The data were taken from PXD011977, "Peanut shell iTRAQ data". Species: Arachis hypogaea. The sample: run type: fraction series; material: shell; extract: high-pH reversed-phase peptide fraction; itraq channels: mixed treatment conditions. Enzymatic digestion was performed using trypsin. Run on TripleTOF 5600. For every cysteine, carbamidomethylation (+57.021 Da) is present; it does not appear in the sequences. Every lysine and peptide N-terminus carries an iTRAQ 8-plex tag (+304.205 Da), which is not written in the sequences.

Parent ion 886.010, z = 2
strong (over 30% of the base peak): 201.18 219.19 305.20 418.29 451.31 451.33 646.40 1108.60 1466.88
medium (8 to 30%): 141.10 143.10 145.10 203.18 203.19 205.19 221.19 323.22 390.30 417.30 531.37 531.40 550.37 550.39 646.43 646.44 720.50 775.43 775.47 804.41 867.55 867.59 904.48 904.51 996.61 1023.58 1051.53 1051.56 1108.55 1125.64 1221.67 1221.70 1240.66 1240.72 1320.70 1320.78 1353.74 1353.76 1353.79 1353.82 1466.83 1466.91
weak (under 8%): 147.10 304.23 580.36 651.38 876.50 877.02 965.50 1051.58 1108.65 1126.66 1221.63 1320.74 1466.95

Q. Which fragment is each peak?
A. 451.31 = y1, 550.39 = y2, 720.50 = y4, 867.55 = y5, 996.61 = y6, 1125.64 = y7, 1240.66 = y8, 1353.76 = y9, 418.29 = b1, 531.37 = b2, 646.40 = b3, 904.51 = b5, 1051.56 = b6, 1108.60 = b7, 1221.67 = b8, 1320.74 = b9, 646.44 = y3-NH3, 390.30 = a1, 876.50 = a5, 877.02 = p-H2O++

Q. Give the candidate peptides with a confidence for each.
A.
1) ILDEEFGIVK	very strong